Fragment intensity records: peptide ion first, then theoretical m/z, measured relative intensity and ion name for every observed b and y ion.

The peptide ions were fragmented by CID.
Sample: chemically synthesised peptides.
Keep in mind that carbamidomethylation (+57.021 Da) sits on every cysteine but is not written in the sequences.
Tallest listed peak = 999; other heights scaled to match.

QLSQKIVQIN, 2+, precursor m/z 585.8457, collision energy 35
242.1499 148 b_2
246.1448 273 y_2
293.1714 1 b_5(2+)
329.1819 26 b_3
349.7134 1 b_6(2+)
374.2034 315 y_3
399.2476 25 b_7(2+)
457.2405 93 b_4
463.2769 262 b_8(2+)
465.2744 76 y_8(2+)
473.2718 177 y_4
519.8190 999 b_9(2+)
521.8164 41 y_9(2+)
585.3355 3 b_5
586.3559 8 y_5
698.4196 143 b_6
714.4509 126 y_6
797.4880 436 b_7
842.5094 64 y_7
925.5466 448 b_8
929.5414 491 y_8
1038.6306 91 b_9
1042.6255 9 y_9

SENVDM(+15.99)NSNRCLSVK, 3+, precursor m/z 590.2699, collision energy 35
167.1103 1 y_3(2+)
217.0819 73 b_2
246.1812 3 y_2
331.1248 32 b_3
333.2133 3 y_3
381.7182 20 y_6(2+)
430.1932 36 b_4
438.7396 5 y_7(2+)
446.2973 21 y_4
482.2556 10 y_8(2+)
539.2771 18 y_9(2+)
545.2202 15 b_5
606.3279 3 y_5
612.7948 51 y_10(2+)
662.2562 6 b_11(2+)
670.3083 398 y_11(2+)
692.2556 3 b_6
718.7983 3 b_12(2+)
762.3143 13 b_13(2+)
762.4291 13 y_6
776.8640 999 y_13(2+)
806.2985 2 b_7
811.8485 5 b_14(2+)
841.3853 12 y_14(2+)
876.4720 1 y_7
893.3306 1 b_8
963.5040 1 y_8
1007.3735 2 b_9
1077.5470 1 y_9
1224.5824 1 y_10

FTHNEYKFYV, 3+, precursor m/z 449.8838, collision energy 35
193.5948 4 b_3(2+)
249.1234 26 b_2
250.6162 32 b_4(2+)
281.1496 52 y_2
315.1375 95 b_5(2+)
360.1918 27 y_5(2+)
386.1823 54 b_3
396.6692 58 b_6(2+)
424.7131 10 y_6(2+)
460.7167 21 b_7(2+)
481.7346 55 y_7(2+)
500.2252 20 b_4
534.2509 136 b_8(2+)
550.2640 122 y_8(2+)
556.3130 103 y_4
600.7878 309 y_9(2+)
615.7825 999 b_9(2+)
629.2678 44 b_5
719.3763 135 y_5
792.3311 84 b_6
848.4189 14 y_6
920.4261 43 b_7
962.4618 10 y_7
1067.4945 10 b_8

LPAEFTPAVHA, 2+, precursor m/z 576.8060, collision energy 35
211.1441 56 b_2
227.1139 151 y_2
282.1812 40 b_3
298.1635 85 y_6(2+)
326.1823 22 y_3
371.6978 3 y_7(2+)
397.2194 12 y_4
411.2238 120 b_4
436.2191 6 y_8(2+)
494.2722 286 y_5
520.2640 999 y_10(2+)
532.2822 616 b_10(2+)
558.2922 124 b_5
595.3198 172 y_6
659.3399 77 b_6
742.3882 260 y_7
756.3926 1 b_7
827.4298 28 b_8
871.4308 126 y_8
926.4982 239 b_9
942.4680 243 y_9
1039.5208 22 y_10
1063.5571 2 b_10

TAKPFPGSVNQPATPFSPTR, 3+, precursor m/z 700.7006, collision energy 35
276.1666 5 y_2
301.1870 31 b_3
304.1635 5 y_5(2+)
350.1949 3 b_7(2+)
352.6899 189 y_6(2+)
373.2194 167 y_3
398.2398 15 b_4
403.2138 74 y_7(2+)
443.2451 45 b_9(2+)
460.2514 116 y_4
487.2587 488 y_9(2+)
500.2665 72 b_10(2+)
545.3082 196 b_5
551.2880 65 y_10(2+)
564.2958 495 b_11(2+)
607.3198 119 y_5
608.3094 202 y_11(2+)
612.8222 50 b_12(2+)
642.3610 51 b_6
648.3408 190 b_13(2+)
657.8437 47 y_12(2+)
704.3726 65 y_6
747.3910 22 b_15(2+)
778.3968 194 y_15(2+)
786.4145 62 b_8
805.4203 271 y_7
820.9252 55 b_16(2+)
864.4412 95 b_17(2+)
876.4574 136 y_8
885.4828 215 b_9
900.4574 185 y_17(2+)
963.4915 37 b_19(2+)
964.5049 51 y_18(2+)
973.5101 999 y_9
999.5258 190 b_10
1101.5687 43 y_10
1127.5844 269 b_11
1215.6117 32 y_11
1295.6743 13 b_13
1314.6801 1 y_12
1396.7219 37 b_14

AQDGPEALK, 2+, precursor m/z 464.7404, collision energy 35
147.1128 20 y_1
200.1030 255 b_2
260.1969 32 y_2
279.1683 1 y_5(2+)
307.6790 1 y_6(2+)
315.1299 119 b_3
331.2340 33 y_3
372.1514 13 b_4
429.2218 73 y_8(2+)
460.2766 1 y_4
557.3293 42 y_5
598.2467 18 b_6
614.3508 211 y_6
669.2839 23 b_7
729.3777 999 y_7
782.3679 54 b_8
857.4363 1 y_8

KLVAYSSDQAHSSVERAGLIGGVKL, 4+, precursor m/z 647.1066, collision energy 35
242.1863 67 b_2
260.1969 92 y_2
288.1812 2 b_5(2+)
293.6998 7 y_6(2+)
331.6972 1 b_6(2+)
341.2547 62 b_3
350.2418 4 y_7(2+)
359.2653 9 y_3
371.5644 6 y_11(3+)
375.2133 1 b_7(2+)
400.8718 7 b_11(3+)
404.5872 2 y_12(3+)
412.2918 73 b_4
414.2711 7 y_9(2+)
416.2867 10 y_4
433.5979 12 y_13(3+)
462.6086 5 y_14(3+)
473.3082 59 y_5
491.9159 2 b_14(3+)
492.3217 59 y_10(2+)
496.7560 21 b_9(2+)
508.2949 173 y_15(3+)
531.9739 35 y_16(3+)
532.2745 35 b_10(2+)
534.9301 7 b_15(3+)
556.8430 21 y_11(2+)
574.6601 107 y_17(3+)
575.3552 165 b_5
586.3923 28 y_6
586.9638 110 b_16(3+)
600.8040 141 b_11(2+)
606.3771 38 y_12(2+)
613.0024 23 y_18(3+)
629.6500 76 b_18(3+)
649.8932 8 y_13(2+)
662.3872 36 b_6
667.3447 93 b_19(3+)
687.8361 62 b_13(2+)
693.4092 380 y_14(2+)
699.4763 38 y_7
705.0394 170 b_20(3+)
724.0466 103 b_21(3+)
725.3782 779 y_21(3+)
737.3702 221 b_14(2+)
743.0537 854 b_22(3+)
749.0573 432 y_22(3+)
749.4192 962 b_7
756.4978 22 y_8
761.9387 301 y_15(2+)
776.0765 999 b_23(3+)
782.0800 999 y_23(3+)
797.4572 135 y_16(2+)
801.8915 36 b_15(2+)
818.7748 278 b_24(3+)
819.7747 784 y_24(3+)
827.5349 39 y_9
861.4865 117 y_17(2+)
864.4462 169 b_8
879.9421 16 b_16(2+)
915.4607 19 b_17(2+)
918.9999 91 y_18(2+)
943.9714 47 b_18(2+)
962.5160 159 y_19(2+)
983.6360 15 y_10
992.5048 67 b_9
1000.5134 67 b_19(2+)
1006.0320 366 y_20(2+)
1057.0554 66 b_20(2+)
1063.5419 75 b_10
1085.5662 39 b_21(2+)
1087.5636 240 y_21(2+)
1112.6786 2 y_11
1114.0769 413 b_22(2+)
1123.0822 266 y_22(2+)
1163.6111 83 b_23(2+)
1172.6165 6 y_23(2+)
1211.7471 2 y_12
1287.6328 2 b_12
1298.7791 5 y_13
1385.8110 7 y_14
1522.8700 1 y_15
1602.7759 2 b_15

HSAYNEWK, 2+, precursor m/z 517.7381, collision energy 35
147.1128 7 y_1
225.0982 242 b_2
230.1030 6 b_4(2+)
287.1244 4 b_5(2+)
288.6425 50 y_4(2+)
296.1353 26 b_3
333.1921 996 y_2
351.6457 7 b_6(2+)
370.1741 4 y_5(2+)
405.6927 2 y_6(2+)
444.6854 51 b_7(2+)
449.2087 19 y_7(2+)
459.1987 31 b_4
462.2347 111 y_3
573.2416 41 b_5
576.2776 36 y_4
702.2842 999 b_6
739.3409 147 y_5
810.3781 572 y_6
888.3635 217 b_7
897.4101 650 y_7

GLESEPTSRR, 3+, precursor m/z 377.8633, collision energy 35
166.1137 11 y_2(2+)
171.1128 169 b_2
175.1190 42 y_1
260.1535 37 y_4(2+)
300.1554 61 b_3
308.6799 57 y_5(2+)
331.2201 321 y_2
387.1874 8 b_4
416.7172 276 y_7(2+)
418.2521 25 y_3
479.2354 37 b_9(2+)
481.2385 999 y_8(2+)
516.2300 35 b_5
519.2997 11 y_4
613.2828 1 b_6
616.3525 5 y_5
714.3304 1 b_7
801.3625 1 b_8